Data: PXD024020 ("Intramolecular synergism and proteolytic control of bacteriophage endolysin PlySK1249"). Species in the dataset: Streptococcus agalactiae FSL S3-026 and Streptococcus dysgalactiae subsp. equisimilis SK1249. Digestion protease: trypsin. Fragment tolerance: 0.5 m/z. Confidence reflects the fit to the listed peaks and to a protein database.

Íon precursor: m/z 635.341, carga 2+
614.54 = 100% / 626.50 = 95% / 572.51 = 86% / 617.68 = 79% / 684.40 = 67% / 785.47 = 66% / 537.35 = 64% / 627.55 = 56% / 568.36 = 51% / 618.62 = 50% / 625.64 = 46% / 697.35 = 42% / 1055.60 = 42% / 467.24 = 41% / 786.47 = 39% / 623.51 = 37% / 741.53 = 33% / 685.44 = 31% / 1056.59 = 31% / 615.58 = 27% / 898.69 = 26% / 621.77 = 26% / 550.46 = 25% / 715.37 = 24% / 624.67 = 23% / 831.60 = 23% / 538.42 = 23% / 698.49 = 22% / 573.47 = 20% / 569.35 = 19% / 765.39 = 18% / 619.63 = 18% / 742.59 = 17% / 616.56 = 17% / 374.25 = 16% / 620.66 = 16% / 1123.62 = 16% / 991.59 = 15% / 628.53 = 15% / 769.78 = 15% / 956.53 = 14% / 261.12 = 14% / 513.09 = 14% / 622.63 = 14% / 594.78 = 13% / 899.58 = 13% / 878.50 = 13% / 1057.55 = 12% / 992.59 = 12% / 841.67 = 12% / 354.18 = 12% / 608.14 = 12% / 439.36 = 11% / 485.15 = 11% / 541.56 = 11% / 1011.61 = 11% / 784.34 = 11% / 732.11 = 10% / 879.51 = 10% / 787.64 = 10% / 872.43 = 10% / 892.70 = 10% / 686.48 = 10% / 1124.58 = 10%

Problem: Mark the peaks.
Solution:
y2+ +NK	261.12
y3+ +I	374.25
y4+ +Y	537.35
y5+ +F	684.40
y6+ +T	785.47
y7+ +L	898.69
y8+ +I	1011.61
b4+	485.15
b9+	1123.62
b3-H2O+	354.18
b4-H2O+	467.24
b5-H2O+	568.36
b6-H2O+	715.37
b7-H2O+	878.50
b8-H2O+	991.59
parent-H2O++	626.50
y4+ M+1	538.42
b5-H2O+ M+1	569.35
y5+ M+1	685.44
y6+ M+1	786.47
y7+ M+1	899.58
b8-H2O+ M+1	992.59
b9+ M+1	1124.58

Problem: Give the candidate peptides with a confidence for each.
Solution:
1. EEILTFYINK, 99%

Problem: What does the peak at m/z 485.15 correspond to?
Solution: It is b4+ at m/z 485.15: the first 4 residues (EEIL), charge 1+.

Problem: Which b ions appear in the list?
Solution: b4 and b9.